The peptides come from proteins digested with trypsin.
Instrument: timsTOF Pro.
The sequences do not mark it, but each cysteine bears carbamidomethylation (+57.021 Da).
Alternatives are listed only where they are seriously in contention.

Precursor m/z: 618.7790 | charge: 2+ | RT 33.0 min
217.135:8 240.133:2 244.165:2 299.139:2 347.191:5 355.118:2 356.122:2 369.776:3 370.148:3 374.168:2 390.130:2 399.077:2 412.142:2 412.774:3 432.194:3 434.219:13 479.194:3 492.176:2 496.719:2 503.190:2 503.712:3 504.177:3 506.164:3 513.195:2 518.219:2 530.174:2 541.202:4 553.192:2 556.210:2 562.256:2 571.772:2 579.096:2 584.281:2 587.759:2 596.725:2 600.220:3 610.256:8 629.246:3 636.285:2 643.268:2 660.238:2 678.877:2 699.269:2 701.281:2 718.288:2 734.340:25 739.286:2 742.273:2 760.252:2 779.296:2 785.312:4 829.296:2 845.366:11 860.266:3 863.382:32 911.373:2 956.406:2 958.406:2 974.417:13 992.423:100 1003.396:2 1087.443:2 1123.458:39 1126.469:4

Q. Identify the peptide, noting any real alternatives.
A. LMEENWSAEK
ID confidence: near certain, 99%
Also possible: none

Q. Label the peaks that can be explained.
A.
* 217.135 = a2
* 347.191 = y3
* 374.168 = b3
* 390.130 = internal-MEE
* 432.194 = y7^2+
* 434.219 = y4
* 496.719 = y8^2+
* 600.220 = b5-NH3
* 610.256 = precursor-NH3^2+
* 734.340 = y6
* 785.312 = b6-H2O
* 845.366 = y7-H2O
* 863.382 = y7
* 974.417 = y8-H2O
* 992.423 = y8
* 1123.458 = y9

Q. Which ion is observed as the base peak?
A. The ion y8 gives the peak at m/z 992.423; it corresponds to the last 8 residues (EENWSAEK), charge 1+.

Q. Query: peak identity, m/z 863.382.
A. m/z 863.382 is labelled y7, which refers to the last 7 residues (ENWSAEK), charge 1+.